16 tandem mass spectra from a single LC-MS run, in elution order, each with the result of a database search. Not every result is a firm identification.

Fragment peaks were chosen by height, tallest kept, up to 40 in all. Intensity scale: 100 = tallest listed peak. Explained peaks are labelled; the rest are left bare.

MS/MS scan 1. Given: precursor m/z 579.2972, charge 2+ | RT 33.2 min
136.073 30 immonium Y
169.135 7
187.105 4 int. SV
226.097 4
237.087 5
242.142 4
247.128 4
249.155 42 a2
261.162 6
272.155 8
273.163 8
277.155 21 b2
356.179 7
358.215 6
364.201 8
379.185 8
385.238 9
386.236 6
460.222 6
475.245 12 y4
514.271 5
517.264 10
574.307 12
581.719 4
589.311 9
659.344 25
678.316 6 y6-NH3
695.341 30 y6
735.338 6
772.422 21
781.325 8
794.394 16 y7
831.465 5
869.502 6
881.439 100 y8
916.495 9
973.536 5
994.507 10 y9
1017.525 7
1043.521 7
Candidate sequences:
  YISVGYVDNK (confident)
Precursor mass error: +2.9 ppm; Order not shown by the fragments: G5-Y6, V7-K10

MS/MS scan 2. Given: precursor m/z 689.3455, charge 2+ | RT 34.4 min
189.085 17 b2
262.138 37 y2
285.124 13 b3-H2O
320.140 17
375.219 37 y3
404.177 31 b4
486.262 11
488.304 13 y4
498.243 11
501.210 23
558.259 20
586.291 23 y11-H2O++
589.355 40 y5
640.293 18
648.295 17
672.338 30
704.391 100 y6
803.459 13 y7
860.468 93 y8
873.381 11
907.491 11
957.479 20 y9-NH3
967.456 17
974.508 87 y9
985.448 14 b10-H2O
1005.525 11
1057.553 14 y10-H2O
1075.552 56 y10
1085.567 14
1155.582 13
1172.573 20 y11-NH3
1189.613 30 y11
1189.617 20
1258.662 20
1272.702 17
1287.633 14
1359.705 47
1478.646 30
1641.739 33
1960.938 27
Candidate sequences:
  TSNTNGVDTILDK (confident)
Precursor mass error: -1.4 ppm; Protein: Long-chain fatty acid transport protein 2 (Slc27a2, O35488); Order not shown by the fragments: T1-S2, D12-K13

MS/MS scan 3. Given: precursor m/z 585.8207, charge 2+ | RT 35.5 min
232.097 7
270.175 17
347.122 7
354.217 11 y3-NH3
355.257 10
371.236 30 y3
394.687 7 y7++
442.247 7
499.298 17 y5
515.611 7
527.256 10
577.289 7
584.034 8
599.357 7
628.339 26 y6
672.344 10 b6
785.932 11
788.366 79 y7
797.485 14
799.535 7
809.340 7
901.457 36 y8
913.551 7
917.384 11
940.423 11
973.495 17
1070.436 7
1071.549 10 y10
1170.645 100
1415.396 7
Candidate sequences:
  VGLIC[Carbamidomethyl]EGAPVR (confident)
Precursor mass error: +3.6 ppm; Protein: Aminomethyltransferase, mitochondrial (Amt, Q8CFA2); Order not shown by the fragments: G2-L3, G7-A8, P9-R11

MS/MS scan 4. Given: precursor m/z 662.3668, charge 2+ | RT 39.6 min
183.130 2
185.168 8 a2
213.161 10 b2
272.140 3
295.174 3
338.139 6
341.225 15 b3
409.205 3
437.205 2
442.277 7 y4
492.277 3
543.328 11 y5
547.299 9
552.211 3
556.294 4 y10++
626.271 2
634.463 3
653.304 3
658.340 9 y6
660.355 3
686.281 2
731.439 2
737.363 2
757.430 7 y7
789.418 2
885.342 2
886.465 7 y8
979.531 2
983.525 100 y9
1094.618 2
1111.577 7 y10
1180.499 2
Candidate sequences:
  VIQPEVDTPLGR (confident)
Precursor mass error: -0.3 ppm; Protein: Carboxylesterase 3B (Ces3b, Q8VCU1); Order not shown by the fragments: V1-I2, P9-R12

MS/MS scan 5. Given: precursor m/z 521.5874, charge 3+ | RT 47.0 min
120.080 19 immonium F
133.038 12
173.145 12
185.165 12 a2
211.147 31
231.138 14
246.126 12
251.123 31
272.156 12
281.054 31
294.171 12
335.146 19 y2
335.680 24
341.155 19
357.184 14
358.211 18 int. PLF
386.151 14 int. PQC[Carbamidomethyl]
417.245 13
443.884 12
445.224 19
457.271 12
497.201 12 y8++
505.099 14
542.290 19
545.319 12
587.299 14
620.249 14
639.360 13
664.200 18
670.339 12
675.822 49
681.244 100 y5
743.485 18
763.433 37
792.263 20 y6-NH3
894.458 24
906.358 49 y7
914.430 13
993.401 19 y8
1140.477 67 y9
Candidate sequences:
  VIPLFSPQC[Carbamidomethyl]GEC[Carbamidomethyl]R (fairly confident)
Precursor mass error: +1.4 ppm; Protein: Alcohol dehydrogenase 1 (Adh1, P00329); Order not shown by the fragments: V1-L4, P7-Q8, C9-E11, C12-R13

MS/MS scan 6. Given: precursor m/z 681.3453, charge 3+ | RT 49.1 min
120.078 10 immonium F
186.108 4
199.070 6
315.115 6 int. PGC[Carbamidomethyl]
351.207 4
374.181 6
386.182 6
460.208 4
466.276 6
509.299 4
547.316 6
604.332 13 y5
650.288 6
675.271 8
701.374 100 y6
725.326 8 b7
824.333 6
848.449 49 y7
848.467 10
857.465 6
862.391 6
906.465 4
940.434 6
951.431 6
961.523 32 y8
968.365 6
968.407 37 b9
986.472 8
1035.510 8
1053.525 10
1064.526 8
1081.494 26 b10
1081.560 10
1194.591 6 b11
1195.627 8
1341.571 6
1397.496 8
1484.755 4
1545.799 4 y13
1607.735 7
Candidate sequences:
  GSSHQVENEILFPGC[Carbamidomethyl]VLR (fairly confident)
Precursor mass error: +4.4 ppm; Protein: SEC14-like protein 4 (Sec14l4, Q8R0F9); Order not shown by the fragments: G1-Q5, V6-E7, N8-E9, G14-R18

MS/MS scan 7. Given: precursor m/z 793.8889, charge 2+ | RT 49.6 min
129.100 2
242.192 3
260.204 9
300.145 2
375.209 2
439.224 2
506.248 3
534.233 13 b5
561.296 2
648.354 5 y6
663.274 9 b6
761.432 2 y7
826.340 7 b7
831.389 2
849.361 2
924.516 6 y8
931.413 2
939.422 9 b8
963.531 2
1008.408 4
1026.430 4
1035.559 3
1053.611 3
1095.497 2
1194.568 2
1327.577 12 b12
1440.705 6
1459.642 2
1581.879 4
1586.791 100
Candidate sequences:
  [Gln->pyro-Glu]-QGIDHEYLSSVDLK (fairly confident)
Precursor mass error: +0.5 ppm; Protein: Peroxisomal sarcosine oxidase (Pipox, Q9D826); Order not shown by the fragments: Q1-H5, S9-D12, L13-K14

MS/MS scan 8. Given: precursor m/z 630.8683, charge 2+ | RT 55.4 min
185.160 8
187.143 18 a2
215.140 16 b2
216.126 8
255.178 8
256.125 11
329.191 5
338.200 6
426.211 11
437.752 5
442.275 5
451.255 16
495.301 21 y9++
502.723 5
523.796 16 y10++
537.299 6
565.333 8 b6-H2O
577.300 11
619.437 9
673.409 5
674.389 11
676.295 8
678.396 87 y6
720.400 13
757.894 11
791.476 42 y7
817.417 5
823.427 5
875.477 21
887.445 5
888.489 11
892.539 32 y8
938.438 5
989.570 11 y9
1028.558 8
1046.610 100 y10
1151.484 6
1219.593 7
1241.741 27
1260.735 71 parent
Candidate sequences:
  TLGPTLGGLLYR (fairly confident)
Precursor mass error: -1.4 ppm; Order not shown by the fragments: T1-L2, G7-R12

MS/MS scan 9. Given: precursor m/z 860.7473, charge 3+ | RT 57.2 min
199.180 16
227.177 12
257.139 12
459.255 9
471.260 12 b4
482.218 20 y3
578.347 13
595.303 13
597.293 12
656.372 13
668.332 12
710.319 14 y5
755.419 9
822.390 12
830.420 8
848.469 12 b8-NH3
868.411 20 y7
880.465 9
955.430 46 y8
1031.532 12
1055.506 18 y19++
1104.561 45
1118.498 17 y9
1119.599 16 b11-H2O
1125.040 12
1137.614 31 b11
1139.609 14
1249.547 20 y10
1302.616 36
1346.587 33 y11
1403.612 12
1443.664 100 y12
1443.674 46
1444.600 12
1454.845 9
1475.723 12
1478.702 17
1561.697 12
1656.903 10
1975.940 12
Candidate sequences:
  LQTQPPSLSGQPPMYSGTLDC[Carbamidomethyl]FR (fairly confident)
Precursor mass error: +2.0 ppm; Protein: Mitochondrial carnitine/acylcarnitine carrier protein (Slc25a20, Q9Z2Z6); Order not shown by the fragments: L1-Q4, P5-Q11, G17-T18, L19-D20, C21-R23

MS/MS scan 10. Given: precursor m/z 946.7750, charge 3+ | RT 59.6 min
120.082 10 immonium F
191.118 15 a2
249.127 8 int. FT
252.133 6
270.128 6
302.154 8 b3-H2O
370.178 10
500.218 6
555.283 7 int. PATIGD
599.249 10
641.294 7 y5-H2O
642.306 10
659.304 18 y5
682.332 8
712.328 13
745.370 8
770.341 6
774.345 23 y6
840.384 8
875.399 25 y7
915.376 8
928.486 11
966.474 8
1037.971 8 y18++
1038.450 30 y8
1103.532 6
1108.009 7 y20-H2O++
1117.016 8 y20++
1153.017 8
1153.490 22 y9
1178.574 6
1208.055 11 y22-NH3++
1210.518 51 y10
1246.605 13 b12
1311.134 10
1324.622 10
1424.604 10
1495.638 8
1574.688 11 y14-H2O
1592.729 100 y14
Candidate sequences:
  AFTSQASATMHLPATIGDYTDFYSSR (fairly confident)
Precursor mass error: +2.3 ppm; Protein: Fumarylacetoacetase (Fah, P35505); Order not shown by the fragments: A1-A6, S7-A8, T9-L12, P13-I16, F22-R26

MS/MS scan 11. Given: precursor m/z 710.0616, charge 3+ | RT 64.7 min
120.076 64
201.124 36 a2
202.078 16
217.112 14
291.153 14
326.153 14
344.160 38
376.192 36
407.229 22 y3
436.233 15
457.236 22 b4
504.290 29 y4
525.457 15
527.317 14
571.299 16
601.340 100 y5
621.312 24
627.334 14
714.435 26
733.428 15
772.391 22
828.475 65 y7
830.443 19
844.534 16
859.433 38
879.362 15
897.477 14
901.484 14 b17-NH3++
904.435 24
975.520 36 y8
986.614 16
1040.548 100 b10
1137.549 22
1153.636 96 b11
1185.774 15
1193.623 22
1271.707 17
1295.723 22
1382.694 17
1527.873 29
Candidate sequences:
  DLDIKPVTTGLFNLPPPYK (fairly confident)
Precursor mass error: +0.6 ppm; Protein: Cytochrome P450 2C44 (Cyp2c23, E9Q5K4); Order not shown by the fragments: D1-I4, K5-G10, N13-L14, P17-K19

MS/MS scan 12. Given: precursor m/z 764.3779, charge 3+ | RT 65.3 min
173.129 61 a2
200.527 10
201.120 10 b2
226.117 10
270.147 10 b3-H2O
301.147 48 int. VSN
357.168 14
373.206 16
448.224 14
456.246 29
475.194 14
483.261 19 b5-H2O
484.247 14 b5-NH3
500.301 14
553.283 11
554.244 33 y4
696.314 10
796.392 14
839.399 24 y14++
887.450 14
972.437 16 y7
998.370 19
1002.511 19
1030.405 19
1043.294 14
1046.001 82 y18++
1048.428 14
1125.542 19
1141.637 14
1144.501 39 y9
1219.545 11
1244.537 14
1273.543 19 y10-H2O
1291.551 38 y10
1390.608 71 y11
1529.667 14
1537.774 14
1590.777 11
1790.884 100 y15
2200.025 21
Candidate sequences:
  TVSNVISSIVFGDRFDYEDK (fairly confident)
Precursor mass error: +0.1 ppm; Order not shown by the fragments: T1-V2, S3-V5, S7-I9, G12-D13, R14-D16, Y17-K20

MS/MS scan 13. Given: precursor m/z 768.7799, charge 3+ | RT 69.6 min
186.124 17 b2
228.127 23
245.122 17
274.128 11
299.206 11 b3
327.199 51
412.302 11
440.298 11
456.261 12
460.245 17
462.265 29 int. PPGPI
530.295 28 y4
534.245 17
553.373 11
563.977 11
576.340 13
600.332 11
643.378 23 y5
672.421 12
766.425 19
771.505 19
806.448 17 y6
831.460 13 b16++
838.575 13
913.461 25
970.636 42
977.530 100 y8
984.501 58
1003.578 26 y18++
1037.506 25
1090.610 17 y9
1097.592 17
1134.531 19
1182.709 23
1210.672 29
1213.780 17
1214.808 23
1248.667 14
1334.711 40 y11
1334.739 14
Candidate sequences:
  GKLPPGPIPLPFIGNYLQLNR (fairly confident)
Precursor mass error: +1.1 ppm; Order not shown by the fragments: G1-K2, P4-L10, P11-F12, G14-N15, Q18-R21

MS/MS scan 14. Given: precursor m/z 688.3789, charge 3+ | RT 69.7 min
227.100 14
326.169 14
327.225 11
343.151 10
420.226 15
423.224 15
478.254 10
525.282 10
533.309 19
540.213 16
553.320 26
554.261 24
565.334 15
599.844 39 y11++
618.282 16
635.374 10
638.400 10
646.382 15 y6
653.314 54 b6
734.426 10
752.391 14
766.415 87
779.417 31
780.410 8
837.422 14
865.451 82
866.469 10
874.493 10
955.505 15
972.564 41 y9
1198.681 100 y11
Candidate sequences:
  GHDIMVLVPEVNLLLGESK (tentative)

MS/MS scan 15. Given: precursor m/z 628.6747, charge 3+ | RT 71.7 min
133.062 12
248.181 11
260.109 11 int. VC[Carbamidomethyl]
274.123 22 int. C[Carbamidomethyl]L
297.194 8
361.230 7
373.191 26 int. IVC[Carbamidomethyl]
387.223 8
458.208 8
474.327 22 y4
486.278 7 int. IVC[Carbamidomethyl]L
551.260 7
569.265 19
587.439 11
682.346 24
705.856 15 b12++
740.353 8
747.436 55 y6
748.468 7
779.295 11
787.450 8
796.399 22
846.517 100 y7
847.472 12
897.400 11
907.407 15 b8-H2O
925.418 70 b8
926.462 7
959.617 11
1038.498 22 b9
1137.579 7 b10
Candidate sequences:
  SGTHWLNEIVC[Carbamidomethyl]LILTK (fairly confident)
Precursor mass error: +2.5 ppm; Protein: Sulfotransferase 2A8 (Sult2a8, Q8BGL3); Order not shown by the fragments: S1-E8, C11-L12, I13-K16

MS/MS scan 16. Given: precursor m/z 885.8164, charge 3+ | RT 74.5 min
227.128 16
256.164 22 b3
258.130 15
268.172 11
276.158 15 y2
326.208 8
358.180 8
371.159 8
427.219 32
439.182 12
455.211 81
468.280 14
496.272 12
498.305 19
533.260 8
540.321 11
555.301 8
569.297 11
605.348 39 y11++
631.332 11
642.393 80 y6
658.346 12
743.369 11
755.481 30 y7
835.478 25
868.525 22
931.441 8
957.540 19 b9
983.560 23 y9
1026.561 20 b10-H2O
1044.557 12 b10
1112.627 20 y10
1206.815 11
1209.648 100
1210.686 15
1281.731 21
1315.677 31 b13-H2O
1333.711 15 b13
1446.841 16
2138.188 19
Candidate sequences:
  AIALLEQFASMTGIPEDIIPVAVEK (fairly confident)
Precursor mass error: +1.2 ppm; Protein: Carboxylesterase 1F (Ces1f, Q91WU0); Order not shown by the fragments: A1-A3, L4-A9, M11-G13, D17-I18, P20-V23, E24-K25

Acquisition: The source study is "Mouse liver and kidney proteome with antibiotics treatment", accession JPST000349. Organism of origin: Mus musculus. The study asks how dysbiosis (altered gut flora, for example after antibiotic treatment) changes protein levels in mouse liver and kidney, focusing on drug-metabolizing enzymes and transporters relevant to pharmacokinetics. Digestion was done with trypsin. Instrument | TripleTOF 5600.